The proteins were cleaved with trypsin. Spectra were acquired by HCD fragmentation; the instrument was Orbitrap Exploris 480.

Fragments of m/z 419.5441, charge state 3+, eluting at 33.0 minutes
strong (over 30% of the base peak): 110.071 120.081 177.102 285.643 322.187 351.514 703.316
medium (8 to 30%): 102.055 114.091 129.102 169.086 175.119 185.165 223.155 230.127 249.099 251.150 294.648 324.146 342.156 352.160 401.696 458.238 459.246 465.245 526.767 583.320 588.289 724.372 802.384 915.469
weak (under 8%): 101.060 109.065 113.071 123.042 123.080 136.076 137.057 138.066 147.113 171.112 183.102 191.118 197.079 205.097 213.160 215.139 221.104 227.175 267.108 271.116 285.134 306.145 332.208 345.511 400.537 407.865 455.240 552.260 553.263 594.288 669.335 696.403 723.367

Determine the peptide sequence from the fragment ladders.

The uncharged mass of the precursor at m/z 419.5441 (3+) is 1255.610 Da.

y ladder as read from the C-terminus, with water plus a proton (19.018) as the base:
y1 175.119: +156.101 = R
y2 322.187: +147.068 = F
y3 459.246: +137.059 = H
y4 588.289: +129.043 = E
y5 703.316: +115.027 = D
y6 802.384: +99.068 = V
y7 915.469: +113.085 = L/I
Subtracting the last y ion from MH+: 341.15 = a stretch that the mass alone does not identify

b series from the N-terminal end, starting value H+ (1.007):
b2 205.097: +204.090 = possibly F + G (order not shown)
b3 342.156: +137.059 = H
b4 455.240: +113.084 = L/I
b6 669.335: +214.095 = possibly D + V (order not shown)

Putting the steps together: [204.090]HLVDEHFR. This is not a full sequence. Any L could be I.

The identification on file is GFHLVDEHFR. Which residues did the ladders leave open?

204.090 Da is GF, whose residues add up to 204.090.
The whole peptide comes to 1255.610 Da, against 1255.610 measured.

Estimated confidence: very high, 99%
Fragment matches:
102.055 Imm-E
110.071 Imm-H
120.081 Imm-F
175.119 y1
177.102 a2
185.165 LV-CO internal
205.097 b2
213.160 LV internal
223.155 HL-CO internal
230.127 y3 2+
249.099 EH-H2O internal
251.150 HL internal
267.108 EH internal
285.134 FH internal
285.643 y4-H2O 2+
294.648 y4 2+
322.187 y2
324.146 b3-H2O
342.156 b3
351.514 y8 3+
352.160 y5 2+
400.537 y9 3+
401.696 y6 2+
455.240 b4
458.238 y7 2+
459.246 y3
465.245 HLVD internal
526.767 y8 2+
588.289 y4
669.335 b6
703.316 y5
802.384 y6
915.469 y7